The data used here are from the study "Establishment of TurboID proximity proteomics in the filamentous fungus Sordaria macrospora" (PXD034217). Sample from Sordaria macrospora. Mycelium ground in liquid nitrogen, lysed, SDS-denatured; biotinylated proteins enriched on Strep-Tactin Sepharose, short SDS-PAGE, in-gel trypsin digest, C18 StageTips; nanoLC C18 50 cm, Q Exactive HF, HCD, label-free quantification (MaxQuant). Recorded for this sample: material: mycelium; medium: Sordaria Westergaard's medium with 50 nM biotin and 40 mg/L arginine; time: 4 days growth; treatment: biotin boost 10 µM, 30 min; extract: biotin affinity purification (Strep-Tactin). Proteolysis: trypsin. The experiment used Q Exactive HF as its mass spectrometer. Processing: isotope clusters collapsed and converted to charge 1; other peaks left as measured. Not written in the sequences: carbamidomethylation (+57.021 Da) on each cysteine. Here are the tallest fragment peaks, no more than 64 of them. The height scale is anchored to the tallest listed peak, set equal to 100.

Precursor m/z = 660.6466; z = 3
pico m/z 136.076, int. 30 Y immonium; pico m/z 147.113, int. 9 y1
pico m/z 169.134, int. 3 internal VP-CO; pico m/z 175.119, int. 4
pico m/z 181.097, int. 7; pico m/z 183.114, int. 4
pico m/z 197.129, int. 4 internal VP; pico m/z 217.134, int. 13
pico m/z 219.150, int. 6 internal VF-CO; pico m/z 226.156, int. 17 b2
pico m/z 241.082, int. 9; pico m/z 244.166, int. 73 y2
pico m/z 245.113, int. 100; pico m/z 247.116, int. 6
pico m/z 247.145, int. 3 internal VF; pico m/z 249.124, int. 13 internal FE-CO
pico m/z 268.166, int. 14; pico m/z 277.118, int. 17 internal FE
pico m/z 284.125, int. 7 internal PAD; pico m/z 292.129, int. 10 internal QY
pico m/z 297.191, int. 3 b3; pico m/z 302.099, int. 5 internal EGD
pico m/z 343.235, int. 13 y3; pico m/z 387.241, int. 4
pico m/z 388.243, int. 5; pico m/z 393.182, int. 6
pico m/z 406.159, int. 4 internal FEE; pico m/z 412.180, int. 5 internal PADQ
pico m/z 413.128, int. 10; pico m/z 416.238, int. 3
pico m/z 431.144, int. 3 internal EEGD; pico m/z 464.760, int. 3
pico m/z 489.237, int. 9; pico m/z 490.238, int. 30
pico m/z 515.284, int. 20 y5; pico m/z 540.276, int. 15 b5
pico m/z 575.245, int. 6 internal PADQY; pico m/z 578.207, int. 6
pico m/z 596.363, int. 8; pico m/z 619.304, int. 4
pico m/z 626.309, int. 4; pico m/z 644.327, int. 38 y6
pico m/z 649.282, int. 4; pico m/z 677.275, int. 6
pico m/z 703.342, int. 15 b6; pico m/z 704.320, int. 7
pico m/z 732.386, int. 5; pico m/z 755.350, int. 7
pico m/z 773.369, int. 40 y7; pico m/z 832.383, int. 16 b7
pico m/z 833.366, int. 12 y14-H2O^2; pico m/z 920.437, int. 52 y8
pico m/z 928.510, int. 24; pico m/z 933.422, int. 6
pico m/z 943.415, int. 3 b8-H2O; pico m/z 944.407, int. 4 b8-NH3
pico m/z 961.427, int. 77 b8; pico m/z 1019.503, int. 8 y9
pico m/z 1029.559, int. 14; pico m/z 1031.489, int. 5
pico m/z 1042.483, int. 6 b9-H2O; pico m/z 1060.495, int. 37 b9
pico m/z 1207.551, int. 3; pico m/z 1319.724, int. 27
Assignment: KPADQYEEVFEEGDVPK, 99%
Modifications: none | Molecular formula: C88H130N20O32 | Calculated monoisotopic mass: 1978.9160 Da | Matched intensity: 62% | Backbone bonds with an ion: 13 of 16 | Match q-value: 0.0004 | Measured neutral mass: 1978.918 Da | Specificity: one end was not made by the enzyme